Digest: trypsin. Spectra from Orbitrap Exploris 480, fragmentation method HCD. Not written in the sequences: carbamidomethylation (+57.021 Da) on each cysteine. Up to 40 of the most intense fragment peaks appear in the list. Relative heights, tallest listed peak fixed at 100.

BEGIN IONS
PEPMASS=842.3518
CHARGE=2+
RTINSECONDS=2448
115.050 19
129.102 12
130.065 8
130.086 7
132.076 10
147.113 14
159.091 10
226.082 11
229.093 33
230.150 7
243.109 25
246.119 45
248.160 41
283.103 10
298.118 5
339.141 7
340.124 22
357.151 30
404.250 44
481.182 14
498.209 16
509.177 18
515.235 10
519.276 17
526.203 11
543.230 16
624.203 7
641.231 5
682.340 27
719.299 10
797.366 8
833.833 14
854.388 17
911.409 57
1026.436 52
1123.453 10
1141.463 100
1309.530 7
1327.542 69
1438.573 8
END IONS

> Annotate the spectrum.
b2 = 115.050 | y1-H2O = 129.102 | y1-NH3 = 130.086 | y1 = 147.113 | immonium W = 159.091 | b3 = 229.093 | y2-H2O = 230.150 | internal-NQ = 243.109 | y2 = 248.160 | b4-H2O = 339.141 | b4-NH3 = 340.124 | b4 = 357.151 | y4 = 404.250 | a5 = 515.235 | y5 = 519.276 | b5-NH3 = 526.203 | b5 = 543.230 | b6-NH3 = 641.231 | y6 = 682.340 | y13-H2O^2+ = 719.299 | y7 = 797.366 | parent-NH3^2+ = 833.833 | y8 = 854.388 | y9 = 911.409 | y10 = 1026.436 | y11-H2O = 1123.453 | y11 = 1141.463 | y12-H2O = 1309.530 | y12 = 1327.542 | y13-NH3 = 1438.573

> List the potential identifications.
GGNQWDDGGDYDGVTK
Assignment confidence: 0.99
Competing matches: none found

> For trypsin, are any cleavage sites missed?
None were missed.

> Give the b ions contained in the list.
b2, b3, b4 and b5.